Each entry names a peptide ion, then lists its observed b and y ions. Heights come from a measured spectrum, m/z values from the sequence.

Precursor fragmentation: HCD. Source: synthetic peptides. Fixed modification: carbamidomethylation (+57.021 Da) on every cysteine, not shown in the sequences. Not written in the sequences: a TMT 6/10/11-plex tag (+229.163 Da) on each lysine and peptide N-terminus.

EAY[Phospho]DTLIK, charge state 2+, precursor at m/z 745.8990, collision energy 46
x=359.213 y=100 "b1"
x=376.276 y=99 "y1"
x=430.250 y=46 "b2"
x=489.360 y=40 "y2"
x=602.444 y=13 "y3"
x=673.280 y=19 "b3"
x=703.492 y=15 "y4"
x=788.307 y=60 "b4"
x=818.518 y=5 "y5"
x=889.354 y=17 "b5"
x=1002.438 y=6 "b6"

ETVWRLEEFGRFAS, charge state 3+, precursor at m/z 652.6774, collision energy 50
x=106.050 y=10 "y1"
x=177.087 y=4 "y2"
x=359.213 y=56 "b1"
x=451.258 y=13 "b5++"
x=460.260 y=100 "b2"
x=480.257 y=4 "y4"
x=507.800 y=2 "b6++"
x=537.278 y=9 "y5"
x=559.329 y=60 "b3"
x=572.322 y=10 "b7++"
x=636.843 y=11 "b8++"
x=684.346 y=13 "y6"
x=738.888 y=3 "b10++"
x=745.408 y=12 "b4"
x=813.389 y=6 "y7"
x=942.432 y=5 "y8"
x=1055.516 y=6 "y9"

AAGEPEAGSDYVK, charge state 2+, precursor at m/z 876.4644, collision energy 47
x=301.207 y=100 "b1"
x=372.244 y=68 "b2"
x=376.276 y=57 "y1"
x=429.266 y=70 "b3"
x=475.344 y=18 "y2"
x=558.308 y=69 "b4"
x=638.407 y=22 "y3"
x=655.361 y=8 "b5"
x=753.434 y=4 "y4"
x=784.404 y=16 "b6"
x=840.466 y=2 "y5"
x=855.441 y=4 "b7"
x=897.488 y=3 "y6"
x=912.462 y=2 "b8"
x=968.525 y=2 "y7"
x=1114.521 y=6 "b10"
x=1194.620 y=2 "y9"